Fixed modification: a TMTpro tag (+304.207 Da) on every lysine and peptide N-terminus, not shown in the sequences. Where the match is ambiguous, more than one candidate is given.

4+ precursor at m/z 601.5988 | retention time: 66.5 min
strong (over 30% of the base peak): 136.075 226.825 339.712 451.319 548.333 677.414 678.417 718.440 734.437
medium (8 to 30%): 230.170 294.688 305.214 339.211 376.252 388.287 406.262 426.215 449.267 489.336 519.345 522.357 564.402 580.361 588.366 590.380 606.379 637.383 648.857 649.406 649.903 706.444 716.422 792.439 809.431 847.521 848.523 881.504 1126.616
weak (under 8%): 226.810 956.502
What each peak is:
- 305.214: cleaved tag
- 449.267: b2
- 451.319: y1
- 548.333: b3
- 564.402: y2
- 649.406: y6²⁺
Candidate sequences: {"SGVMDGAALDDAKIK": "highly likely, 90%"}
Mods: only the fixed ones; Elemental formula: C86[13C]21H182N20[15N]6O32S; Theoretical neutral mass: 2402.3661 Da; Precursor error: +0.0 ppm; Matched intensity: 19%; Bonds covered: 5 of 14; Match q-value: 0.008; From protein: Large ribosomal subunit protein uL10 (rplJ, Q6MJ05); Stretches of unproven order: S1-G2, M4-L9, D10-K13
Looks chimeric with: TISQLYDPEK, 3+, precursor 601.34. Ions: b2 519.345, y2 580.361, b3 606.379, y3 677.414, b4 734.437, y4 792.439, b5 847.521

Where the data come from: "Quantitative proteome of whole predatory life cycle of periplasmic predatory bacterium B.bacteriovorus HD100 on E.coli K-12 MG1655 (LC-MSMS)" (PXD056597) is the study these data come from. The specimen is from Bdellovibrio bacteriovorus HD100. The sample: strain: HD100 and K-12 MG1655; material: cell pellet; genotype: wild type; medium: Ca/HEPES buffer. Digest: trypsin. The data come from Orbitrap Fusion Lumos.